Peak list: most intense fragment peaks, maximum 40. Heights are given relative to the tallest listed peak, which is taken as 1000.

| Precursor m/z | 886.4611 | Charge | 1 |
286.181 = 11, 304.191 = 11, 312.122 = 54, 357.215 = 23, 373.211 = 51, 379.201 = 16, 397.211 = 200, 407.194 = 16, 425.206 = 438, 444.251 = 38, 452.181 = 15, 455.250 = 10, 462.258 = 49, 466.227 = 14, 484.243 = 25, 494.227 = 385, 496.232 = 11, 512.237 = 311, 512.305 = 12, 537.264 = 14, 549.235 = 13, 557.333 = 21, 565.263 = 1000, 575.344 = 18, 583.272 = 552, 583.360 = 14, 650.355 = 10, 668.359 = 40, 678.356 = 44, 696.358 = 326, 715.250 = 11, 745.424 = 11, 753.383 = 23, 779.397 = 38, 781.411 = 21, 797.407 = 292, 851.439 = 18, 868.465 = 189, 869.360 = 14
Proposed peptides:
#1 (-17.03)-QEALSALTA | firm, 99%
Modified residues: cyclisation to pyroglutamate on the N-terminus | Molecular formula: C38H63N9O15 | Monoisotopic mass: 885.4444 Da | Backbone bonds with an ion: 6 of 8 | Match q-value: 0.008 | Protein match: Dolichyl-diphosphooligosaccharide--protein glycosyltransferase subunit 2 (RPN2, P04844) | Location: 142-150 | Species: Homo sapiens | Measured neutral mass: 885.454 Da | Residues the ladder does not order: Q1-A3
Peak labels: 304.191 = y3 | 462.258 = y5 | 575.344 = y6 | 312.122 = b3 | 425.206 = b4 | 512.237 = b5 | 583.272 = b6 | 696.358 = b7 | 797.407 = b8 | 286.181 = y3-H2O | 357.215 = y4-H2O | 444.251 = y5-H2O | 557.333 = y6-H2O | 407.194 = b4-H2O | 494.227 = b5-H2O | 565.263 = b6-H2O | 678.356 = b7-H2O | 779.397 = b8-H2O | 397.211 = a4 | 484.243 = a5 | 668.359 = a7 | 373.211 = int SALT

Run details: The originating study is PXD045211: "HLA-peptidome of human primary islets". The sample comes from Homo sapiens. Experimental condition: material: pancreatic islets; clinical group: non-diabetic donor; treatment: none (untreated); extract: HLA class I-bound peptides (W6/32 immunoprecipitation). There was no protease digestion in this experiment. Measured on timsTOF SCP.